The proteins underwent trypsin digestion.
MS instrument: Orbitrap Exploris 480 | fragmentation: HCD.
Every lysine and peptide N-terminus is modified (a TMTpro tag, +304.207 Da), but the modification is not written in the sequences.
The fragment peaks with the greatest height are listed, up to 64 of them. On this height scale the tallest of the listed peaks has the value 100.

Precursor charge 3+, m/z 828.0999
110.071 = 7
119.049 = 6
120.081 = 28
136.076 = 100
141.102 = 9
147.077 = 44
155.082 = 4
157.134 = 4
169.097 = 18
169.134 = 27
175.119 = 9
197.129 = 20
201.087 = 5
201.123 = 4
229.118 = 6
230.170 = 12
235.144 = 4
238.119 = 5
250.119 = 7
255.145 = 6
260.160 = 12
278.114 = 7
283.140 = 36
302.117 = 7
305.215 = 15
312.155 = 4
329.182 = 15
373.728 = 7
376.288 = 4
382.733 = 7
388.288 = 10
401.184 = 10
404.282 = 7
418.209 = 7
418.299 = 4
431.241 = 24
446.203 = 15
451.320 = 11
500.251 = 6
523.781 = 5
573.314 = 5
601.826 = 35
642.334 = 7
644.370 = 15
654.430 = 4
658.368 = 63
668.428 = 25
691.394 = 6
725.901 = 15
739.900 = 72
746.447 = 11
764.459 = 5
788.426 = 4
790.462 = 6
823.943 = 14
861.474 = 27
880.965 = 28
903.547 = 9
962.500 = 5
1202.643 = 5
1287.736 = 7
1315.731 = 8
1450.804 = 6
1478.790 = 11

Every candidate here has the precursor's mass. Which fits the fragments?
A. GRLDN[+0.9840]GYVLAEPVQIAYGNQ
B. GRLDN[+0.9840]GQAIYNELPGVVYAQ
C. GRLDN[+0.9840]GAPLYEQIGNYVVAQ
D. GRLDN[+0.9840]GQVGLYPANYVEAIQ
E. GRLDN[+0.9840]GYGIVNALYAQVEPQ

Answer: D
b and y ions matched: 5 for A, 6 for B, 5 for C, 18 for D and 5 for E.

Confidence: firm, 99%
Labelled peaks:
- imm. Y, 136.076
- b(11)^2+, 739.900
- b(10)^2+, 658.368
- y(1), 147.077
- int(PAN), 283.140
- b(9)^2+, 601.826
- b(14)^2+, 880.965
- b(5), 861.474
- b(5)^2+, 431.241
- int(PA), 169.097
- int(YPAN), 446.203
- intact tag, 305.215
- b(13)^2+, 823.943
- y(2), 260.160
- b(11), 1478.790
- b(4), 746.447
- int(PA-CO), 141.102
- b(10), 1315.731
- int(NY), 278.114
- int(NY-CO), 250.119
- b(4)^2+, 373.728
- a(10), 1287.736
- a(11), 1450.804
- int(LD), 229.118
- b(7)^2+, 523.781
- b(8)^2+, 573.314
- b(9), 1202.643
- int(EA), 201.087
- b(15)^2+, 962.500
- b(12)^2+, 788.426
- int(LD-CO), 201.123